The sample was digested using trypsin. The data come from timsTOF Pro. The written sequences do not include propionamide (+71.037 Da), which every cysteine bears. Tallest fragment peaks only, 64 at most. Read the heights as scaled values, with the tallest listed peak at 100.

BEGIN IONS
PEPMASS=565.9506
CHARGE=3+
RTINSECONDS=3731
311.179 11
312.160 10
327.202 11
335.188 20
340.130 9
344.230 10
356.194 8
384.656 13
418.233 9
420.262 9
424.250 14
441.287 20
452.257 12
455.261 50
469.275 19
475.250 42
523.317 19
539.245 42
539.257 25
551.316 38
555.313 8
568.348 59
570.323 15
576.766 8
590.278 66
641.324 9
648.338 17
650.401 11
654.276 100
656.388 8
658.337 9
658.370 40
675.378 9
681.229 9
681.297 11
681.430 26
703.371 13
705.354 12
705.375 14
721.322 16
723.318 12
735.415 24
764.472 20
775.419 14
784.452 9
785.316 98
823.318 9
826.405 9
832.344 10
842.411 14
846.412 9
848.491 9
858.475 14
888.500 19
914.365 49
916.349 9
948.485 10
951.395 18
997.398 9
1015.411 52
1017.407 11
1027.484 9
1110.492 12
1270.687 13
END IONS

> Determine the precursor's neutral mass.
Computed: 1694.830 Da. Method: (m/z − 1.00728) × 3.

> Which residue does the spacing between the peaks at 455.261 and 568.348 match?
The gap amounts to 113.087; the matching residue is leucine or isoleucine (L/I) at residue mass 113.084.

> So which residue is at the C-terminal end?
Lysine, i.e. K.

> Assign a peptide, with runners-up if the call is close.
- VINQILTEMDGM(ox)STK: 99%

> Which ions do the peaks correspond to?
654.276 y6
785.316 y7
590.278 y6-CH4SO
568.348 b5
1015.411 y9
455.261 b4
914.365 y8
475.250 y5-CH4SO
539.245 y5
551.316 b5-NH3
681.430 b6
335.188 y3
764.472 b7-H2O
469.275 int. INQI
721.322 y7-CH4SO
384.656 y7-NH3²⁺
1110.492 y10-H2O
327.202 b3
997.398 y9-H2O
356.194 int. INQ

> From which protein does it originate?
Transitional endoplasmic reticulum ATPase (VCP, P55072), residues 600 to 614.

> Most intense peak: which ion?
The signal at m/z 654.276 is annotated y6: the last 6 residues (DGMSTK), charge 1+.

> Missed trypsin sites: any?
None present.